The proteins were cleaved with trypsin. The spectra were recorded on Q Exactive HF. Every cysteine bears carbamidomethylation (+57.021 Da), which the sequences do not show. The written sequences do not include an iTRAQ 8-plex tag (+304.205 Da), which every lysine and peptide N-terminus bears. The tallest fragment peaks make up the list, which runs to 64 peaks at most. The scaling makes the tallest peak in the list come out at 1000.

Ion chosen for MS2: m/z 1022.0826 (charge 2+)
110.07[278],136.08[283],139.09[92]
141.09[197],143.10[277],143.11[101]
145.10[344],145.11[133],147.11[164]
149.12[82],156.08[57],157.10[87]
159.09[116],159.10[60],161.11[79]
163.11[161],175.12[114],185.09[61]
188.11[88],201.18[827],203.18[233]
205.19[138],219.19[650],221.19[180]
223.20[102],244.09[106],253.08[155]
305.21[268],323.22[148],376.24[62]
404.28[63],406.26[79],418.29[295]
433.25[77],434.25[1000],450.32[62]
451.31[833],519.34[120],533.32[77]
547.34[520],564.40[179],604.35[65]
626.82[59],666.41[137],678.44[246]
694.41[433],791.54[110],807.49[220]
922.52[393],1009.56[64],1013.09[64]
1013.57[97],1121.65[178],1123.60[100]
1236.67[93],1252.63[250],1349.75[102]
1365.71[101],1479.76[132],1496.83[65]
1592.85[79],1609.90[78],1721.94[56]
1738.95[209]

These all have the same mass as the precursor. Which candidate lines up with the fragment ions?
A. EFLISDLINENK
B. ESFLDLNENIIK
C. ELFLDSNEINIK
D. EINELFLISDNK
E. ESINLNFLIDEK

Choice C (ELFLDSNEINIK). A count of matched b and y ions gives 9 for A, 10 for B, 20 for C, 6 for D and 4 for E.

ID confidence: very strong
Peak identities: internal NE (244.09), a1 (406.26), b1 (434.25), y1 (451.31), a2 (519.34), b2 (547.34), y2 (564.40), a3 (666.41), y3 (678.44), b3 (694.41), y4 (791.54), b4 (807.49), b5 (922.52), b6 (1009.56), p-H2O^2 (1013.09), p-NH3^2 (1013.57), y7 (1121.65), b7 (1123.60), y8 (1236.67), b8 (1252.63), y9 (1349.75), b9 (1365.71), b10 (1479.76), y10 (1496.83), b11 (1592.85), y11 (1609.90)